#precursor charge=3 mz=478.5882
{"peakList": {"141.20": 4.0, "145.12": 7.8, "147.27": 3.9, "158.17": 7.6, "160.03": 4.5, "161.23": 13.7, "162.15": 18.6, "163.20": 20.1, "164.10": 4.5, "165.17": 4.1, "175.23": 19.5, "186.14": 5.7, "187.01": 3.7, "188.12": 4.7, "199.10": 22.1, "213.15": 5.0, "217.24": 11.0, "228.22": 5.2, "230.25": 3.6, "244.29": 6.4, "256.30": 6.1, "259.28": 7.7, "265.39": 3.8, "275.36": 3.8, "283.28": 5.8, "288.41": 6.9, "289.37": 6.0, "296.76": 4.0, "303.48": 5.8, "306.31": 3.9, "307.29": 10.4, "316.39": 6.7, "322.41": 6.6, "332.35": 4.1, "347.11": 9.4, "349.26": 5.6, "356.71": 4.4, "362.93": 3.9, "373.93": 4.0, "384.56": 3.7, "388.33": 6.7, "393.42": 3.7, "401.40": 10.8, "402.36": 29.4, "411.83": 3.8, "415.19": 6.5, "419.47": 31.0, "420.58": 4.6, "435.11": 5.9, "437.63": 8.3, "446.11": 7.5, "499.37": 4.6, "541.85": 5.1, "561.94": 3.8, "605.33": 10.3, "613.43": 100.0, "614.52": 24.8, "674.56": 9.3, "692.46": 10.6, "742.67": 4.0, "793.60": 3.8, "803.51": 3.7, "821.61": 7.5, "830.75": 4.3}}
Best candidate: [iTRAQ8plex]-NEGSEPDLIR
Match confidence: secure, 99%
Mods: an iTRAQ 8-plex tag on the N-terminus; Theoretical neutral mass: 1432.7465 Da; Precursor mass error: -2.6 ppm; Cleavages seen: 7 of 9; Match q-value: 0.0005; Protein match: Syntaxin-8 (Stx8, Q9Z2Q7); Residues whose order the peaks leave open: E2-G3, P6-D7
Peak labels:
y1: 175.23
y2: 288.41
y5 2+: 307.29
y3: 401.40
b5-H2O 2+: 402.36
b1: 419.47
b1 isotope: 420.58
b3: 605.33
y5: 613.43
y5 isotope: 614.52
b4-H2O: 674.56
b4: 692.46
b5: 821.61

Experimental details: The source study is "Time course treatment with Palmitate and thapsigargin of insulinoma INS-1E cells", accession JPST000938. Sample from Rattus rattus. Proteins digested, iTRAQ 8-plex labelled, pooled, fractionated by liquid chromatography (fractions each run separately), analysed by LC-MS/MS on LTQ Orbitrap Velos. The sample: material: INS-1E insulinoma cells; strain: INS-1E. The protease used was trypsin. MS instrument: LTQ Orbitrap Velos | fragmentation: CID. Fragment masses are of low resolution, good to about 0.5 m/z.